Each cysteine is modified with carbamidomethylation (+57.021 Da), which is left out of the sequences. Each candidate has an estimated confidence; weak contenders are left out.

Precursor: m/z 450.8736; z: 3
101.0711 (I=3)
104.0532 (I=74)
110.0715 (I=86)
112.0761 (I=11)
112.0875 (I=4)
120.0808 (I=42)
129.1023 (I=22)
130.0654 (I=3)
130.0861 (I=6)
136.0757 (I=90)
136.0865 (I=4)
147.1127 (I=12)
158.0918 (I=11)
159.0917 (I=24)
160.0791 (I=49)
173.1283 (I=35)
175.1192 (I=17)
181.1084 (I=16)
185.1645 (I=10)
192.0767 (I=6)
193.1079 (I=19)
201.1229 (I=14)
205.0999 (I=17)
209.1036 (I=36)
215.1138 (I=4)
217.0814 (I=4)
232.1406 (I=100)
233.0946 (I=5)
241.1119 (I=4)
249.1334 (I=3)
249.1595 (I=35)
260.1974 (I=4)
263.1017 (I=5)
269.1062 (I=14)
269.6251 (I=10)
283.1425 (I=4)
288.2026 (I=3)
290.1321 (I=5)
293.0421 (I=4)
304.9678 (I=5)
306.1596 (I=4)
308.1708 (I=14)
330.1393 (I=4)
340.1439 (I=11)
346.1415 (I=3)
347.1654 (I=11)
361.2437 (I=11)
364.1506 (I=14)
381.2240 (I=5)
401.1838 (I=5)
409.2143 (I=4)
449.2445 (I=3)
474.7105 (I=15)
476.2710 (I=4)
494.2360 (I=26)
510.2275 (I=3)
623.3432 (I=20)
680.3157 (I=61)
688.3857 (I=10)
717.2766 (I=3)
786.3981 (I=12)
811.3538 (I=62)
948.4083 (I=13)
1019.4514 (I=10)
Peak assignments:
- 175.1192: y1 +R
- 232.1406: y2 +G
- 347.1654: y3 +D
- 494.2360: y4 +F
- 680.3157: y5 +W
- 811.3538: y6 +M
- 948.4083: y7 +H
- 474.7105: y7²⁺
- 1019.4514: y8 +A
- 510.2275: y8²⁺
- 233.0946: b2 +MT
- 158.0918: y1-NH3
- 215.1138: y2-NH3
- 330.1393: y3-NH3
- 205.0999: a2
- 173.1283: internal TV-CO
- 181.1084: internal AH-CO
- 201.1229: internal TV
- 209.1036: internal AH
- 241.1119: internal HM-CO
- 263.1017: internal FD
- 269.1062: internal HM
- 308.1708: internal VAH
- 340.1439: internal AHM
- 104.0532: M immonium
- 110.0715: H immonium
- 112.0875: R-NH3 immonium
- 120.0808: F immonium
- 159.0917: W immonium
First choice: MTVAHMWFDGR
Chance of being right: 99%
PTMs: none; Elemental formula: C60H87N17O15S2; Monoisotopic mass: 1349.6009 Da; Explained intensity: 64%

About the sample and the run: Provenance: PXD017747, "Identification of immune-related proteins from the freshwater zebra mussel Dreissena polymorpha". Origin (species): Dreissena polymorpha. The proteins underwent trypsin digestion. MS instrument: Q Exactive HF.